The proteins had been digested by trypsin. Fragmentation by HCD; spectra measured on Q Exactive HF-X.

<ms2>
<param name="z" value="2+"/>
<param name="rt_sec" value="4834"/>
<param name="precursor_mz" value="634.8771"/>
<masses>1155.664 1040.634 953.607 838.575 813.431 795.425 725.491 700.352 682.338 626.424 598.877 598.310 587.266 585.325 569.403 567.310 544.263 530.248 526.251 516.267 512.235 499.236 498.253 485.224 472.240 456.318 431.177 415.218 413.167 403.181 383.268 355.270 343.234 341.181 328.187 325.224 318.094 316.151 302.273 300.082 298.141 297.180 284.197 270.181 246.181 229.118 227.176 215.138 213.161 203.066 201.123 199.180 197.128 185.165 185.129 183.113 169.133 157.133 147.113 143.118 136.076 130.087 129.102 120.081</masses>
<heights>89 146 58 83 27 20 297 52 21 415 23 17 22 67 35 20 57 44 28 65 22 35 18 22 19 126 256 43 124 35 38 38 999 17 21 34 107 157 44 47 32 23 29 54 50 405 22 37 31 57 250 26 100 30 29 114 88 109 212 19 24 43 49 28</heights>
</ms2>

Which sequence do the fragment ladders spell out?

The precursor appears at m/z 634.8771 with charge 2+; its neutral mass is 1267.740 Da.

We read the y series from the C-terminus, starting from water plus a proton (19.018):
y1 147.113: +128.095 = K
y2 246.181: +99.068 = V
y3 343.234: +97.053 = P
y4 456.318: +113.084 = L/I
y5 569.403: +113.085 = L/I
y6 626.424: +57.021 = G
y7 725.491: +99.067 = V
y8 838.575: +113.084 = L/I
y9 953.607: +115.032 = D
y10 1040.634: +87.027 = S
y11 1155.664: +115.030 = D
Last y ion to whole peptide (MH+): 113.08 = L/I

b series, N-terminal residue first, counted from a proton (1.007):
b2 229.118: +228.111 = a gap that may be D + L/I, or E + V, or M + P (this step gives no order)
b3 316.151: +87.033 = S
b4 431.177: +115.026 = D
b5 544.263: +113.086 = L/I
b(n) 700.352: +156.089 = a gap that may be R, or G + V (this step gives no order)
b(n) 813.431: +113.079 = L/I

Result: LDSDLVGLIPVK, 1267.739 Da (calculated). The masses do not tell L from I, so that choice is not read from the ladders.

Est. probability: 99%
Peak annotations: y1 (147.113), y2 (246.181), y3 (343.234), y4 (456.318), y5 (569.403), y6 (626.424), y7 (725.491), y8 (838.575), y9 (953.607), y10 (1040.634), y11 (1155.664), b2 (229.118), b3 (316.151), b4 (431.177), b5 (544.263), b7 (700.352), b8 (813.431), y1-H2O (129.102), y1-NH3 (130.087), y3-H2O (325.224), b3-H2O (298.141), b4-H2O (413.167), b5-H2O (526.251), b7-H2O (682.338), b8-H2O (795.425), a2 (201.123), a4 (403.181), a5 (516.267), internal PV-CO (169.133), internal LV-CO (185.165), internal PV (197.128), internal LI-CO (199.180), internal DS (203.066), internal LV (213.161), internal LI (227.176), internal LVG (270.181), internal GLI (284.197), internal DSD-H2O (300.082), internal DSD (318.094), internal DLV (328.187), internal LVGL (383.268), internal SDLV (415.218)